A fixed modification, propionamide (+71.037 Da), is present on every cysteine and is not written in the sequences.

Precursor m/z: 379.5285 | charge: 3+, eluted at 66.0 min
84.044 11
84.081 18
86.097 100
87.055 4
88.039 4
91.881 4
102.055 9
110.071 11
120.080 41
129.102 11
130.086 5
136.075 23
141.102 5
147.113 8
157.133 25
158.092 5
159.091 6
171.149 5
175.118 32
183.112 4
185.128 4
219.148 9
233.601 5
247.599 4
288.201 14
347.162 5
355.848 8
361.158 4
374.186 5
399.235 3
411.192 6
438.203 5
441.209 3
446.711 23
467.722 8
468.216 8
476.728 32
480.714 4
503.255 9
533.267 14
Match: ALAAELNQLR plus a calcium ion in place of two protons (+37.947 Da), site not determined
Probability correct: 0.90
Taxon: Homo sapiens
Measured neutral mass: 1135.564 Da
Interpreted peaks:
m/z 175.118: y1+
m/z 288.201: y2+
m/z 441.209: y7++
m/z 476.728: y8++
m/z 533.267: y9++
m/z 355.848: y9+++
m/z 185.128: b2+
m/z 158.092: y1-NH3+
m/z 399.235: y3-NH3+
m/z 467.722: y8-H2O++
m/z 468.216: y8-NH3++
m/z 157.133: a2+
m/z 84.044: immonium Q-NH3
m/z 86.097: immonium L/I
m/z 87.055: immonium N

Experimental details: The specimen is from Homo sapiens. Sample details: material: brain tissue, Brodmann area 39; extract: sarkosyl-insoluble fraction; clinical group: corticobasal degeneration. Enzymatic digestion was performed using trypsin. Instrument: Q Exactive HF; fragmentation: HCD.